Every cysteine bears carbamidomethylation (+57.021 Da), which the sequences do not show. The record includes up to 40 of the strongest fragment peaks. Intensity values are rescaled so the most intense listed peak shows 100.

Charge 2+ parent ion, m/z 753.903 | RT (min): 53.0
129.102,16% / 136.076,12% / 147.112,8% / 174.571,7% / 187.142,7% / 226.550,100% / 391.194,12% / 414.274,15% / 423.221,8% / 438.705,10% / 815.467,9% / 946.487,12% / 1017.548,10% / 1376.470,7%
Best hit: VYQVAMATASAPGLK
ID confidence: probable, 90%
Alternative assignments: none close
Formula: C67H111N17O20S
Calculated monoisotopic mass: 1505.7912 Da
Backbone bonds with an ion: 6 of 14
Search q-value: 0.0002
Protein: AMP-dependent synthetase/ligase domain-containing protein (FOMPIDRAFT_1021105, S8G738)
Peak identities:
147.112  y1
414.274  y4
815.467  y9
946.487  y10
1017.548  y11
391.194  b3
129.102  y1-H2O
136.076  immonium Y

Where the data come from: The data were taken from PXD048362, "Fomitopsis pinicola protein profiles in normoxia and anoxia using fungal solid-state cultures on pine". Organism: Fomitopsis pinicola. The protease used was trypsin. Data acquired on Orbitrap Exploris 480.